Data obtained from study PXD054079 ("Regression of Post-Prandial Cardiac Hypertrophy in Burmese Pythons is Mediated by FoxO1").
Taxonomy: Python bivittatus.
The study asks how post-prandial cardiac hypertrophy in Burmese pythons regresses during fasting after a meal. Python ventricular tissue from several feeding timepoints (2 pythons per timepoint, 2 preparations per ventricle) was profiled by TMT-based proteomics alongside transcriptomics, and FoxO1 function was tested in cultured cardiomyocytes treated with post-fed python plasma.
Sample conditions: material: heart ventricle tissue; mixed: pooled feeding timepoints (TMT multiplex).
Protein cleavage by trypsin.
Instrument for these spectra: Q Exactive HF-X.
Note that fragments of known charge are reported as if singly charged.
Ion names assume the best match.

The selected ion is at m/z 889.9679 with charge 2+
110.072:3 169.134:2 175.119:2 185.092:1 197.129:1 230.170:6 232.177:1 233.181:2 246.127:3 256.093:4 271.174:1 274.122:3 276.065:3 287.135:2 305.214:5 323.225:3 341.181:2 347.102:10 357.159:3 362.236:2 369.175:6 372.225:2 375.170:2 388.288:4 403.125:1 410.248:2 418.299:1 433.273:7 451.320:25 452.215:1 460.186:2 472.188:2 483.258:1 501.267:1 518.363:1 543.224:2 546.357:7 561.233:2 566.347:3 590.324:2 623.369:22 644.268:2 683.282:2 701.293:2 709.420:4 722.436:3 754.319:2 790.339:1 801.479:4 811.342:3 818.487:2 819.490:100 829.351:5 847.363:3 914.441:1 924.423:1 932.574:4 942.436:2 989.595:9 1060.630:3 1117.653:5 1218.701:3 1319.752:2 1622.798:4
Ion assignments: 451.320: y1 +K(+304.21), 566.347: y2 +D, 623.369: y3 +G, 722.436: y4 +V, 819.490: y5 +P, 932.574: y6 +I, 989.595: y7 +G, 1060.630: y8 +A, 1117.653: y9 +G, 1218.701: y10 +T, 1319.752: y11 +T, 347.102: b3 +ADC(+57.02), 460.186: b4 +L, 561.233: b5 +T, 790.339: b8 +TGA, 847.363: b9 +G, 801.479: y5-H2O, 543.224: b5-H2O, 644.268: b6-H2O, 701.293: b7-H2O, 829.351: b9-H2O, 942.436: b10-H2O, 169.134: int PV-CO, 197.129: int PV, 246.127: int C(+57.02)L-CO, 274.122: int C(+57.02)L, 276.065: int DC(+57.02), 287.135: int TGAG, 357.159: int C(+57.02)LT-H2O, 369.175: int PVGD, 375.170: int C(+57.02)LT, 305.214: cleaved tag
Candidates, best first:
  ADC(+57.02)LTTGAGIPVGDK(+304.21), 99%
Monoisotopic mass: 1777.9205 Da
Error: +0.4 ppm
Cleavages seen: 12 of 14
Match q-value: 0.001
Organism: Python bivittatus
Order taken from the database: A1-C3